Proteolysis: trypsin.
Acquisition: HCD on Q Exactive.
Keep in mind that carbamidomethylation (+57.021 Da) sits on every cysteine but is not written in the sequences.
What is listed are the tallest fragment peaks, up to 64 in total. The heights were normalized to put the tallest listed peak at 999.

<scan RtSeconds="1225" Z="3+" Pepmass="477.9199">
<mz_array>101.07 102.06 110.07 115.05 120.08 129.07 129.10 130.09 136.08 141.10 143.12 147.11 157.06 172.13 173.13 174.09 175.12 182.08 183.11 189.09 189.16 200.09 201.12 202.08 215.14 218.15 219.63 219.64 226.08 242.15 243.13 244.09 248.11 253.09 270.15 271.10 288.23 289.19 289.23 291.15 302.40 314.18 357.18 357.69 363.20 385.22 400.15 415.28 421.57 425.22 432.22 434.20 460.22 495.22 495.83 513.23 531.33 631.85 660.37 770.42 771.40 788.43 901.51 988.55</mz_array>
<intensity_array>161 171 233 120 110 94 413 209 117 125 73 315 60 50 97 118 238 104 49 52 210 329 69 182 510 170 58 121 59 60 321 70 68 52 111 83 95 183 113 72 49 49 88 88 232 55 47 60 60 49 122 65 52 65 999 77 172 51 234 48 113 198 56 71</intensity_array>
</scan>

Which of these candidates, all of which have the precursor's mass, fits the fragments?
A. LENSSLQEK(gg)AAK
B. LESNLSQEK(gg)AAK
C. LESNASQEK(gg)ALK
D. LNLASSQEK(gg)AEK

The answer is LENSSLQEK(gg)AAK, option A. b and y ions with a match: 10 for A, 8 for B, 3 for C and 1 for D.

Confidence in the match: 99%
Annotation: 147.11 = y1; 218.15 = y2; 289.19 = y3; 531.33 = y4; 660.37 = y5; 788.43 = y6; 901.51 = y7; 988.55 = y8; 243.13 = b2; 357.18 = b3; 129.10 = y1-H2O; 130.09 = y1-NH3; 201.12 = y2-NH3; 770.42 = y6-H2O; 771.40 = y6-NH3; 513.23 = b5-H2O; 215.14 = a2; 385.22 = int K(gg)AA; 101.07 = imm(Q); 102.06 = imm(E)